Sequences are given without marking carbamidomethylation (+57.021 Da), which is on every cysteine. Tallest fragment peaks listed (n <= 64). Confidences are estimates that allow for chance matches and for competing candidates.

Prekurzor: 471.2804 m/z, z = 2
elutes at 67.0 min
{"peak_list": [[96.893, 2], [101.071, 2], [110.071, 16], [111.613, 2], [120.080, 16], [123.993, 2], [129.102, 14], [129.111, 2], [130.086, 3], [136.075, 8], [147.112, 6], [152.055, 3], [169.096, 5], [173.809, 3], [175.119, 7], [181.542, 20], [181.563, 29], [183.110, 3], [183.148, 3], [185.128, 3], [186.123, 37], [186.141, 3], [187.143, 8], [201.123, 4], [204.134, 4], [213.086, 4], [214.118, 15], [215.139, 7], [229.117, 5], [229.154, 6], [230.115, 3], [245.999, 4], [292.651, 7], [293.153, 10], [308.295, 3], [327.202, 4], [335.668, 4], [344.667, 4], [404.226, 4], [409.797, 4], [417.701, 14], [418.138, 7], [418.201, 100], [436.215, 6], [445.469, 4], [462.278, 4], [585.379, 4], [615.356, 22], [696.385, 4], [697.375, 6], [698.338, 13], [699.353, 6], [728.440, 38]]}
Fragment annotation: 175.12: y1 | 615.36: y6 | 728.44: y7 | 214.12: b2 | 327.20: b3 | 186.12: a2 | 462.28: prec-18(2+) | 101.07: immonium Q
Ranking: {"NVLGQLAAR": "80%"}

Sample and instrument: Sample source (organism): Mus musculus. Immortalized mouse bone-marrow-derived macrophages were stimulated with hexa-acylated Kdo2-lipid A or tetra-acylated lipid IVa extracellularly, by transfection, or by Pam3CSK4 priming followed by transfection (non-canonical inflammasome stimulation), and profiled by label-free proteomics. These runs are a pilot comparing acyloxyacyl hydrolase (AOAH) knockout and wild-type macrophages under double stimulation with Kdo2-lipid A. Conditions of this sample: strain: immortalized bone-marrow-derived macrophages (iBMDM); material: cells; genotype: wild type; treatment: Pam3CSK4 priming then transfected Kdo2-lipid A (double stimulation); time: 6 h priming then 24 h transfection. Cleavage enzyme: trypsin. Spectra were acquired by HCD fragmentation; the instrument was LTQ Orbitrap Elite.